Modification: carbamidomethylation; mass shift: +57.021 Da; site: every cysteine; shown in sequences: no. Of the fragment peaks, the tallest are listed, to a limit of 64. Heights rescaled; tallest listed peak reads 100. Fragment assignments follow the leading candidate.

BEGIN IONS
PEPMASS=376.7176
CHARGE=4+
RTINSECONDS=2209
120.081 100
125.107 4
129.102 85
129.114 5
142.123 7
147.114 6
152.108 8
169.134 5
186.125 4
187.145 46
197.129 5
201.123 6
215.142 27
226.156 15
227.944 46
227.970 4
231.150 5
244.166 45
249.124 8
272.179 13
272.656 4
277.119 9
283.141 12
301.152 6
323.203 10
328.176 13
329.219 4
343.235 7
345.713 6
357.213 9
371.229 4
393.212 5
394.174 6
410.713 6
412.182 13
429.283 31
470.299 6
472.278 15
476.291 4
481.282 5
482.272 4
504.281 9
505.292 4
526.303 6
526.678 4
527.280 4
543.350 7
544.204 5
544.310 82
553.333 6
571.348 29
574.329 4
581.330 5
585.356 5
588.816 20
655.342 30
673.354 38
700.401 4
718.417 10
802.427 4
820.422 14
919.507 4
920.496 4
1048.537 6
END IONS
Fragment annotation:
147.114	y1 +K
244.166	y2 +P
429.283	y4 +GK
544.310	y5 +N(+0.98)
272.656	y5^2+
673.354	y6 +E
820.422	y7 +F
410.713	y7^2+
1048.537	y9 +EV
588.816	y10^2+ +K
215.142	b2 +LT
585.356	b5 +LKE
129.102	y1-H2O
226.156	y2-H2O
527.280	y5-NH3
655.342	y6-H2O
328.176	y6-H2O^2+
197.129	b2-H2O
187.145	a2
186.125	int GK
249.124	int FE-CO
277.119	int FE
301.152	int N(+0.98)GK
343.235	int TLK
357.213	int KEV
371.229	int LKE
470.299	int LKEV
472.278	int TLKE
504.281	int KEVF
120.081	imm F
Possible sequences:
- LTLKEVFEN(+0.98)GKPK (99%)
Modifications: deamidation on N9; Molecular formula: C69H114N16O21; Theoretical neutral mass: 1502.8344 Da; Precursor mass error: +4.5 ppm; Intensity explained: 71%; Backbone bonds with an ion: 10 of 12; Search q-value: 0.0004; Measured neutral mass: 1502.841 Da; Residues the ladder does not order: L1-T2, G10-K11

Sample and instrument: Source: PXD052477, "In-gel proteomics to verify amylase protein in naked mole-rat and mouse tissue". Species listed for the study: Mus musculus and Heterocephalus glaber. Experimental condition: extract: in-gel tryptic digest. The proteins were cleaved with trypsin. Recorded with HCD fragmentation (instrument: Orbitrap Exploris 480).